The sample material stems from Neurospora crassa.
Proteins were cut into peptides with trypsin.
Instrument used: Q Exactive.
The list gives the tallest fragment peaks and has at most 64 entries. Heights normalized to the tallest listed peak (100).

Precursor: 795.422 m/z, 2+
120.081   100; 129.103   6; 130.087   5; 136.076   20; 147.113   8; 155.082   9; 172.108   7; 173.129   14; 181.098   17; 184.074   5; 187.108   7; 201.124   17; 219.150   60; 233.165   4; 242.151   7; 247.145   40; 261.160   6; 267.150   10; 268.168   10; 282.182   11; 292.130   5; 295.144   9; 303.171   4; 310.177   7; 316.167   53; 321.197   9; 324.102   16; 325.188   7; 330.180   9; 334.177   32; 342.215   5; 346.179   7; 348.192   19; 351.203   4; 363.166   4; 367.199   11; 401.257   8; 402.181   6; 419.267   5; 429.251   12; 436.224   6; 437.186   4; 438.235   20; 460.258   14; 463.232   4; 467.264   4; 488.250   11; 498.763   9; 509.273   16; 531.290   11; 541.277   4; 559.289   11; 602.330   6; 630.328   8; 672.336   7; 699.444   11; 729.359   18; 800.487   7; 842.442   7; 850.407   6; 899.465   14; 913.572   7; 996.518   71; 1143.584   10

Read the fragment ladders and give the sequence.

Precursor: m/z 795.422; charge: 2+; neutral mass: 1588.829 Da.

Start at 19.018 (water plus a proton) and follow the y series from the C-terminus:
y1 147.113: +128.095 = K
y2 310.177: +163.064 = Y
y3 367.199: +57.022 = G
y4 438.235: +71.036 = A
y5 509.273: +71.038 = A
y6 672.336: +163.063 = Y
y7 729.359: +57.023 = G
y8 842.442: +113.083 = L/I
y9 899.465: +57.023 = G
y10 996.518: +97.053 = P
y11 1143.584: +147.066 = F
The whole peptide (MH+) lies 446.25 above the last y ion, matching a stretch of undetermined residues

b series, N-terminal end first, starting from the mass of a proton (1.007):
b2 247.145: +246.138 = a gap (could be F + V, in either order)
b3 334.177: +87.032 = S

Between the cleavages of b 334.177 and y 1143.584, by the precursor mass: 113.08 = L/I

So far the sequence reads {246.138}SLFPGLGYAAGYK, with masses in place of the unread parts. L stands for leucine or isoleucine, which have the same mass.

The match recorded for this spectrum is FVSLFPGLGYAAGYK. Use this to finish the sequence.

246.138: FV, 246.137 by calculation
Peptide mass: 1588.829 Da (calculated).

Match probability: 99%
Matched peaks: 120.081 (immonium F) | 129.103 (y1-H2O) | 130.087 (y1-NH3) | 136.076 (immonium Y) | 147.113 (y1) | 155.082 (int(PG)) | 173.129 (int(SL-CO)) | 187.108 (int(VS)) | 201.124 (int(SL)) | 219.150 (a2) | 233.165 (int(LF-CO)) | 247.145 (b2) | 261.160 (int(LF)) | 268.168 (int(PGL)) | 292.130 (int(GYA)) | 310.177 (y2) | 316.167 (b3-H2O) | 325.188 (int(PGLG)) | 330.180 (int(SLF-H2O)) | 334.177 (b3) | 348.192 (int(SLF)) | 363.166 (int(GYAA)) | 367.199 (y3) | 429.251 (b4-H2O) | 438.235 (y4) | 488.250 (int(PGLGY)) | 498.763 (y10++) | 509.273 (y5) | 559.289 (int(PGLGYA)) | 672.336 (y6) | 729.359 (y7) | 842.442 (y8) | 899.465 (y9) | 996.518 (y10) | 1143.584 (y11)